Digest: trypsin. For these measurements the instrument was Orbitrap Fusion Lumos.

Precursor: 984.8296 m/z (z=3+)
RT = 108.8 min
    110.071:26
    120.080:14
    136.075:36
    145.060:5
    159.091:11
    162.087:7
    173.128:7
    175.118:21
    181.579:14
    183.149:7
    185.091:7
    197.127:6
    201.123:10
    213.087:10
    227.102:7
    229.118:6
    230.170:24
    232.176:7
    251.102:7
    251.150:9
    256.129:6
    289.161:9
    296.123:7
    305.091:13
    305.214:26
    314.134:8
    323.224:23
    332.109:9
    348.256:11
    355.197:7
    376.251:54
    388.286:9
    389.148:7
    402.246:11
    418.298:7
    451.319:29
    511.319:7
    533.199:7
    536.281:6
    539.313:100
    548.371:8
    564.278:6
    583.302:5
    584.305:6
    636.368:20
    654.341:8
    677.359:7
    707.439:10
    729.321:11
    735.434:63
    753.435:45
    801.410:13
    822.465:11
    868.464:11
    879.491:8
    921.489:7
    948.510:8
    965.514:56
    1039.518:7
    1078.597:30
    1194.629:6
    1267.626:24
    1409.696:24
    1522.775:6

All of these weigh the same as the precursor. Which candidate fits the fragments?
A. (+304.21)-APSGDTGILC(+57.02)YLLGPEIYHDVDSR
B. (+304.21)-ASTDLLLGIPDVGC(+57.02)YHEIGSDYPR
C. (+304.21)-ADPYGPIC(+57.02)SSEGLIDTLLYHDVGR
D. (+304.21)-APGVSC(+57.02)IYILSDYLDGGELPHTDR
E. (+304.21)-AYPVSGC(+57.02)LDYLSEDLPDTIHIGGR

(E)
Tally of matched b and y ions: 2 for A, 2 for B, 3 for C, 2 for D and 17 for E.

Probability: 0.99
Assignments:
* 539.313 = b2
* 735.434 = b4
* 965.514 = y9
* 376.251 = b1
* 753.435 = y7
* 136.075 = imm Y
* 1078.597 = y10
* 305.214 = tag ion
* 110.071 = imm H
* 1409.696 = y13
* 1267.626 = b9
* 175.118 = y1
* 636.368 = b3
* 305.091 = SGC(+57.02) internal
* 402.246 = y4
* 868.464 = y8
* 822.465 = b5
* 348.256 = a1
* 707.439 = a4
* 201.123 = LS internal
* 213.087 = PD internal
* 289.161 = y3
* 332.109 = SED internal
* 251.150 = IH internal
* 879.491 = b6
* 314.134 = PDT internal
* 389.148 = C(+57.02)LD internal
* 677.359 = PDTIHI internal
* 185.091 = PD-CO internal
* 173.128 = LS-CO internal
* 1039.518 = b7
* 296.123 = PDT-H2O internal
* 511.319 = a2
* 197.127 = PV internal
* 229.118 = LD internal
* 564.278 = PDTIH internal
* 1522.775 = y14
* 145.060 = SG internal